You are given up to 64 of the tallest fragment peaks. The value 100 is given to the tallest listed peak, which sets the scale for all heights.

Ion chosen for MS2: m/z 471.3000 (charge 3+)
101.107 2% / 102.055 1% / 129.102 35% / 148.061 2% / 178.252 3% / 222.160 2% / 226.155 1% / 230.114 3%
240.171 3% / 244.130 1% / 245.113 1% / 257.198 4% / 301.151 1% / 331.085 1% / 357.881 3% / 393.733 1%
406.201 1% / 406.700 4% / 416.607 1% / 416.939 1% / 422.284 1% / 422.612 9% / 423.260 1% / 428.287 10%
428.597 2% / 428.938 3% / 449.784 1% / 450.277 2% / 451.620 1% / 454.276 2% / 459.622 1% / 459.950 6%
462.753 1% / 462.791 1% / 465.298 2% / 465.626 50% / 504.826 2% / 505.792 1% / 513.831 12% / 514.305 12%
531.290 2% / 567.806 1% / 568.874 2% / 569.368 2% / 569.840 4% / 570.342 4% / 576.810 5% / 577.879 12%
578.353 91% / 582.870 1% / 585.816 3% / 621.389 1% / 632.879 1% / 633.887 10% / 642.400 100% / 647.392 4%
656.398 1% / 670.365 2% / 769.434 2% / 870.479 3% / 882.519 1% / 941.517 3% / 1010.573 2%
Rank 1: KKKQLVRQVRE
Match probability: 0.99
Modified residues: none; Theoretical neutral mass: 1410.8783 Da; Share of listed intensity explained: 74%; Bond coverage: 7 of 10; Protein match: Myosin-9 (MYH9, P35579); Measured neutral mass: 1410.878 Da
Peak assignments:
- y1, 148.061
- y4, 531.290
- y6²⁺, 393.733
- y7²⁺, 450.277
- y8²⁺, 514.305
- y9²⁺, 578.353
- y10²⁺, 642.400
- b2, 257.198
- b2²⁺, 129.102
- y5-NH3, 670.365
- y6-NH3, 769.434
- y7-NH3, 882.519
- y8-NH3, 1010.573
- y8-NH3²⁺, 505.792
- y9-NH3²⁺, 569.840
- y10-NH3²⁺, 633.887
- b2-NH3, 240.171
- a1, 101.107
- precursor-H2O³⁺, 465.298
- precursor-NH3³⁺, 465.626
- imm. E, 102.055
- y9-NH3²⁺ isotope, 570.342

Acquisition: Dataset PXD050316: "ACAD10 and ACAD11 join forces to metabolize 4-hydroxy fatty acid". Source organism: Homo sapiens. The peptides come from proteins digested with Glu-C. Acquisition: HCD on Orbitrap Fusion Lumos.